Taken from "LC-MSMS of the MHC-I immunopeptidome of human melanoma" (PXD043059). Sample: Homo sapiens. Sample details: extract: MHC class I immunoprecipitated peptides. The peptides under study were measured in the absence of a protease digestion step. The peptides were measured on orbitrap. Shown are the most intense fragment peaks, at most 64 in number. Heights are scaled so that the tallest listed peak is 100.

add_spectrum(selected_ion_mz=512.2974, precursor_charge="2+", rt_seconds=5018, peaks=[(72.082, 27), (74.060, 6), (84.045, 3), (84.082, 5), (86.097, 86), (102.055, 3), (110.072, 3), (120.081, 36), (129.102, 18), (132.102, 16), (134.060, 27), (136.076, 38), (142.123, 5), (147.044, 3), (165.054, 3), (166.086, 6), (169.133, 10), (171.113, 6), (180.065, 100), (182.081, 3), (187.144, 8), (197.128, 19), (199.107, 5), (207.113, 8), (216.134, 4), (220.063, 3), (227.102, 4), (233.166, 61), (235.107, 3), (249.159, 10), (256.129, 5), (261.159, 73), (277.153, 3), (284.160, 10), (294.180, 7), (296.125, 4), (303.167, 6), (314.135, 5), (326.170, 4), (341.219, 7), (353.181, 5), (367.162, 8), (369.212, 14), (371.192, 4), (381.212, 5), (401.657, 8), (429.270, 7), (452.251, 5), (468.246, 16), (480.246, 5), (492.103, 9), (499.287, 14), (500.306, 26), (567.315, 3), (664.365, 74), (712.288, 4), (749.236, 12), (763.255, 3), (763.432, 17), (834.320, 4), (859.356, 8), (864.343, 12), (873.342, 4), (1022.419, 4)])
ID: LFVPVSSKF
Match confidence: 0.99
Other candidates: none
Molecular formula: C51H78N10O12 | Error: +0.2 ppm | Cleavages seen: 7 of 8 | Source protein: Kinesin-like protein KIF20B (KIF20B, Q96Q89) | Residues: 286-294 | Neutral mass: 1022.580 Da | Stretches of unproven order: L1-F2
Ions assigned: 166.086 -> y1; 294.180 -> y2; 381.212 -> y3; 468.246 -> y4; 567.315 -> y5; 284.160 -> y5²⁺; 664.365 -> y6; 763.432 -> y7; 261.159 -> b2; 277.153 -> y2-NH3; 233.166 -> a2; 169.133 -> internal VP-CO; 197.128 -> internal VP; 216.134 -> internal SK; 303.167 -> internal SSK; 371.192 -> internal PVSS; 499.287 -> internal PVSSK; 72.082 -> immonium V; 84.082 -> immonium K-NH3; 86.097 -> immonium L/I; 120.081 -> immonium F